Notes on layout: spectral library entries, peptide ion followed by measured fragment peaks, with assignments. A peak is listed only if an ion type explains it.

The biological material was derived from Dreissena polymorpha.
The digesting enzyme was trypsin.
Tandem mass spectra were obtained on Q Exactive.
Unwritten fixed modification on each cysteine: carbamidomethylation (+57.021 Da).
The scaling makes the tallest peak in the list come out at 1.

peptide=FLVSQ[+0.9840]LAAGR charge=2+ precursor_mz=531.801
86.097,0.54 [immonium L/I]
120.081,0.87 [immonium F]
158.093,0.02 [y1-17]
159.112,0.03 [internal VS-28]
175.119,0.11 [y1]
185.165,0.05 [internal LV-28]
187.108,0.05 [internal VS]
213.159,0.02 [internal LV]
217.082,0.02 [internal SQ[+0.9840]]
232.141,0.02 [y2]
233.165,1.00 [a2]
261.160,0.60 [b2]
303.176,0.09 [y3]
330.168,0.02 [internal SQ[+0.9840]L]
374.214,0.17 [y4]
401.201,0.04 [internal SQ[+0.9840]LA]
487.299,0.26 [y5]
616.344,0.14 [y6]
685.362,0.02 [y7-18]
703.374,0.72 [y7]
784.426,0.04 [y8-18]
802.443,0.80 [y8]
915.523,0.07 [y9]
Assignment confidence: 99%